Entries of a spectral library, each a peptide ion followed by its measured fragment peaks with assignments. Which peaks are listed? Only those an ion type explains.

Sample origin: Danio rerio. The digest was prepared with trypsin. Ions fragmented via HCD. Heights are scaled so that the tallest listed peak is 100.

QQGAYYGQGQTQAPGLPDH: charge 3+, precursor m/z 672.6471
(155.082) 9 = int(PG) / (156.077) 35 = y1 / (186.088) 20 = int(QG) / (212.104) 6 = int(QT-18) / (213.088) 4 = int(PD) / (230.113) 14 = int(QT)
(239.115) 5 = b2-18 / (240.098) 10 = b2-17 / (243.110) 4 = int(GQG) / (257.126) 7 = b2 / (268.166) 8 = int(PGL) / (271.105) 10 = y2
(292.130) 5 = int(GAY) / (297.120) 31 = b3-17 / (301.152) 3 = int(TQA) / (314.146) 4 = b3 / (318.162) 20 = y6^2 / (349.152) 5 = int(YGQ)
(350.147) 10 = y3-18 / (367.171) 3 = b4-18 / (368.157) 100 = y3 / (385.184) 5 = b4 / (420.188) 3 = int(QGAY) / (480.246) 11 = int(PGLPD)
(530.236) 8 = b5-18 / (531.221) 11 = b5-17 / (538.264) 8 = y5 / (548.247) 10 = b5 / (617.307) 6 = y6-18 / (635.317) 62 = y6
(688.341) 3 = y7-18 / (693.301) 7 = b6-18 / (694.289) 7 = b6-17 / (706.354) 18 = y7 / (711.313) 4 = b6 / (751.312) 3 = b7-17
(768.332) 3 = b7 / (817.381) 6 = y8-17 / (878.386) 7 = b8-18 / (896.392) 3 = b8 / (935.460) 5 = y9 / (1063.459) 2 = b10-18
Posterior probability: 0.99

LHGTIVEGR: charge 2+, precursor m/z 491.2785
(110.072) 27 = imm. H / (158.093) 3 = y1-17 / (175.119) 7 = y1 / (195.088) 10 = int(HG) / (215.114) 3 = y2-17 / (223.156) 17 = a2
(232.141) 13 = y2 / (251.151) 40 = b2 / (296.136) 2 = int(HGT) / (308.173) 4 = b3 / (361.184) 3 = y3 / (409.221) 2 = b4
(425.731) 14 = y8-18^2 / (434.736) 48 = y8^2 / (460.254) 6 = y4 / (482.268) 2 = prec-18^2 / (573.338) 6 = y5 / (656.375) 3 = y6-18
(674.385) 13 = y6 / (713.398) 7 = y7-18 / (731.406) 100 = y7 / (868.474) 2 = y8
Posterior probability: 0.99

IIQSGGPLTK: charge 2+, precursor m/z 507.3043
(129.103) 34 = y1-18 / (130.087) 13 = y1-17 / (147.113) 24 = y1 / (183.150) 19 = int(PL-28) / (199.181) 100 = a2 / (211.145) 8 = int(PL)
(215.140) 4 = int(LT) / (227.176) 21 = b2 / (230.151) 4 = y2-18 / (242.150) 7 = int(IQ) / (248.161) 17 = y2 / (355.235) 4 = b3
(385.214) 33 = y8-18^2 / (458.298) 14 = y4 / (515.320) 10 = y5 / (572.341) 27 = y6 / (659.374) 65 = y7 / (769.422) 20 = y8-18
(770.407) 55 = y8-17 / (787.433) 55 = y8 / (900.517) 14 = y9
Posterior probability: 0.99

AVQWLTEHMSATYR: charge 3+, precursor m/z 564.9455
(158.093) 7 = y1-17 / (159.092) 25 = imm. W / (171.113) 52 = b2 / (175.120) 24 = y1 / (197.129) 10 = int(LT-18) / (215.140) 6 = int(LT)
(228.135) 10 = int(VQ) / (269.108) 9 = int(HM) / (272.176) 29 = int(WL-28) / (287.151) 27 = int(QW-28) / (299.173) 23 = b3 / (300.172) 10 = int(WL)
(315.146) 16 = int(QW) / (321.157) 7 = y2-17 / (368.158) 13 = int(TEH) / (428.230) 7 = int(QWL) / (433.204) 62 = y7^2 / (439.232) 8 = y3
(488.721) 12 = y8-18^2 / (497.725) 12 = y8^2 / (510.268) 21 = y4 / (539.245) 9 = y9-18^2 / (548.250) 54 = y9^2 / (595.787) 7 = y10-18^2
(597.301) 87 = y5 / (604.792) 37 = y10^2 / (689.318) 15 = y11-17^2 / (689.821) 16 = y11-17^2 iso1 / (697.832) 20 = y11^2 / (698.332) 28 = y11^2 iso1
(728.342) 100 = y6 / (752.855) 23 = y12-18^2 / (753.352) 61 = y12-17^2 / (865.401) 70 = y7 / (994.445) 36 = y8 / (1095.492) 73 = y9
(1208.574) 35 = y10
Posterior probability: 0.99